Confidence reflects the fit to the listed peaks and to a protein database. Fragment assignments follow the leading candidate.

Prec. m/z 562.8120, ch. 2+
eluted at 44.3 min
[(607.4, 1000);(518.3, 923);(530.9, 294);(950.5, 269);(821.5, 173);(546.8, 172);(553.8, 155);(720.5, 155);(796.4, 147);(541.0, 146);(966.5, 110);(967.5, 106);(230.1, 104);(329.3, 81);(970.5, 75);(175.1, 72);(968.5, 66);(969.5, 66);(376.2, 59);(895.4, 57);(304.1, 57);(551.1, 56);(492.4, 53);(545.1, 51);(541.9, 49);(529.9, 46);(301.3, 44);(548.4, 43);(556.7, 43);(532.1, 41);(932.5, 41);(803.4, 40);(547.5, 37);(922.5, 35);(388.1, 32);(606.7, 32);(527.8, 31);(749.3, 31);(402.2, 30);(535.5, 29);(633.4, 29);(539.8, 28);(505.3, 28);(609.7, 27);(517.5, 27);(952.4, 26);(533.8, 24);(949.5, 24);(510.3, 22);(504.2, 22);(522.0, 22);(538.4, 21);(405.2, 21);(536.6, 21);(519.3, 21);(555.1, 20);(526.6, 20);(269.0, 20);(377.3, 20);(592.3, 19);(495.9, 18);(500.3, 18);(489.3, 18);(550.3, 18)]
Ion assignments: y1 +R at 175.1; y2 +E at 304.1; y3 +T at 405.2; y4 +I at 518.3; y5 +D at 633.4; y6 +Y at 796.4; b1 +[TMT6plex]-V at 329.3; b2 +Y at 492.4; b3 +D at 607.4; b4 +I at 720.5; b5 +T at 821.5; b6 +E at 950.5; y4-H2O at 500.3; b5-H2O at 803.4; b6-H2O at 932.5; a1 at 301.3; a6 at 922.5; precursor-H2O²⁺ at 553.8; y4 M+1 at 519.3
Best candidate: [TMT6plex]-VYDITER, 99%
Modifications: a TMT 6/10/11-plex tag on the N-terminus
Elemental formula: C47[13C]4H82N11[15N]O16
Monoisotopic mass: 1123.6076 Da
Mass error: +1.6 ppm
Taxon: Homo sapiens
Residues whose order the peaks leave open: none

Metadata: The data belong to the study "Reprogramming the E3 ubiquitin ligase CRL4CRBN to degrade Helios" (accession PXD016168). The sample was sourced from Homo sapiens. The sample: run type: fraction series; strain: Jurkat; material: cells; health: T-cell acute lymphoblastic leukemia cell line; time: 4 hours; tmt channels: vehicle (DMSO) x3, ALV1 1 µM, ALV2 1 µM; fraction: 7. The proteins were cleaved with trypsin. Spectra were recorded on Orbitrap Fusion Lumos using CID fragmentation. Fragment m/z values are accurate only to about 0.5.